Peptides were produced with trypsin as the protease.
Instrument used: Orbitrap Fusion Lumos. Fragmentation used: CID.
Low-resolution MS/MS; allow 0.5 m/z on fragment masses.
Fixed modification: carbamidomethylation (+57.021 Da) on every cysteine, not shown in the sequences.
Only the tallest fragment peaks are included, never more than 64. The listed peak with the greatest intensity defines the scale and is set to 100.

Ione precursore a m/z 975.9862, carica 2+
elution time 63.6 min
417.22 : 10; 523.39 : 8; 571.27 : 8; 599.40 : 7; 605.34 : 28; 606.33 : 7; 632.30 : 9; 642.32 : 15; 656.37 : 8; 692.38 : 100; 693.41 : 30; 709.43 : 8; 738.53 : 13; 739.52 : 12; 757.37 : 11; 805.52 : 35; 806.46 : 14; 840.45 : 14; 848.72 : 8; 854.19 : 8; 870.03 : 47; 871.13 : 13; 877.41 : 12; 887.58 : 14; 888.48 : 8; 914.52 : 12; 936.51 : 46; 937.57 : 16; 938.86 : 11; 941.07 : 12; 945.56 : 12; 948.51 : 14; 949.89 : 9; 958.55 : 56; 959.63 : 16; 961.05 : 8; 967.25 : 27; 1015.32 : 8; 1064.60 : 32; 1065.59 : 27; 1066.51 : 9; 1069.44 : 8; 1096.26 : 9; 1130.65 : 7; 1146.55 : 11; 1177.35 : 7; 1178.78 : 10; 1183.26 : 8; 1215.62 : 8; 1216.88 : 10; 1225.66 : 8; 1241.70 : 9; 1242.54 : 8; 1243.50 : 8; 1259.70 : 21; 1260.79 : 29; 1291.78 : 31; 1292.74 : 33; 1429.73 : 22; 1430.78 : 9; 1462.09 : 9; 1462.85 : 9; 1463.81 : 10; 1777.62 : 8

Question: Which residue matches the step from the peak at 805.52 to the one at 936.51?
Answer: That is a gap of 130.99, so it matches methionine (M) (residue mass 131.04).

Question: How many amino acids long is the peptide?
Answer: The peptide has 18 residues.

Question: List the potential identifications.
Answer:
1) AMASEGINLQMISTSEIR (99%)

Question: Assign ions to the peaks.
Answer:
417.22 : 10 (y3); 523.39 : 8 (?); 571.27 : 8 (?); 599.40 : 7 (?); 605.34 : 28 (y5); 606.33 : 7 (y5 M+1); 632.30 : 9 (a7); 642.32 : 15 (b7-H2O); 656.37 : 8 (?); 692.38 : 100 (y6); 693.41 : 30 (y6 M+1); 709.43 : 8 (?); 738.53 : 13 (?); 739.52 : 12 (?); 757.37 : 11 (b8-NH3); 805.52 : 35 (y7); 806.46 : 14 (y7 M+1); 840.45 : 14 (?); 848.72 : 8 (?); 854.19 : 8 (?); 870.03 : 47 (?); 871.13 : 13 (?); 877.41 : 12 (?); 887.58 : 14 (b9); 888.48 : 8 (b9 M+1); 914.52 : 12 (?); 936.51 : 46 (y8); 937.57 : 16 (y8 M+1); 938.86 : 11 (?); 941.07 : 12 (?); 945.56 : 12 (?); 948.51 : 14 (?); 949.89 : 9 (?); 958.55 : 56 (?); 959.63 : 16 (?); 961.05 : 8 (?); 967.25 : 27 (p-H2O++); 1015.32 : 8 (?); 1064.60 : 32 (y9); 1065.59 : 27 (y9 M+1); 1066.51 : 9 (?); 1069.44 : 8 (?); 1096.26 : 9 (?); 1130.65 : 7 (?); 1146.55 : 11 (b11); 1177.35 : 7 (?); 1178.78 : 10 (?); 1183.26 : 8 (?); 1215.62 : 8 (?); 1216.88 : 10 (?); 1225.66 : 8 (?); 1241.70 : 9 (b12-H2O); 1242.54 : 8 (b12-H2O M+1); 1243.50 : 8 (?); 1259.70 : 21 (b12); 1260.79 : 29 (?); 1291.78 : 31 (y11); 1292.74 : 33 (?); 1429.73 : 22 (b14-H2O); 1430.78 : 9 (b14-H2O M+1); 1462.09 : 9 (?); 1462.85 : 9 (?); 1463.81 : 10 (?); 1777.62 : 8 (?)